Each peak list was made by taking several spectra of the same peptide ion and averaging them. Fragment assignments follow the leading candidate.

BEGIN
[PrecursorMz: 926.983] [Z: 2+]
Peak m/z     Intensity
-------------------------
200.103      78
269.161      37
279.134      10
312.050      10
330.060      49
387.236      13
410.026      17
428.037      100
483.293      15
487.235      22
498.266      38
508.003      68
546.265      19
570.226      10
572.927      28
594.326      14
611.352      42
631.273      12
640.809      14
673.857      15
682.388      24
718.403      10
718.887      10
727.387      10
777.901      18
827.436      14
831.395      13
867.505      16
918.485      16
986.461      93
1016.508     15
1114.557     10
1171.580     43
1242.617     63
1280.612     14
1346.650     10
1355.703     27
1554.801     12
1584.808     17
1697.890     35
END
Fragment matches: 269.161 (y2); 487.235 (y4); 986.461 (y9); 1114.557 (y10); 1171.580 (y11); 1242.617 (y12); 1355.703 (y13); 1554.801 (y15); 777.901 (y15^2); 827.436 (y16^2); 200.103 (b2); 498.266 (b5); 611.352 (b6); 682.388 (b7); 867.505 (b9); 727.387 (b15^2); 1584.808 (b16); 1697.890 (b17); 594.326 (b6-NH3)
Top hit: AQVAQIAGKPSSEVSMIH 0.99
Modified residues: none
Formula: C79H133N23O26S
Theoretical neutral mass: 1851.9513 Da
Matched intensity: 57%
Bonds covered: 11 of 17

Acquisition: The specimen is from Escherichia coli. MS/MS fragmentation: HCD.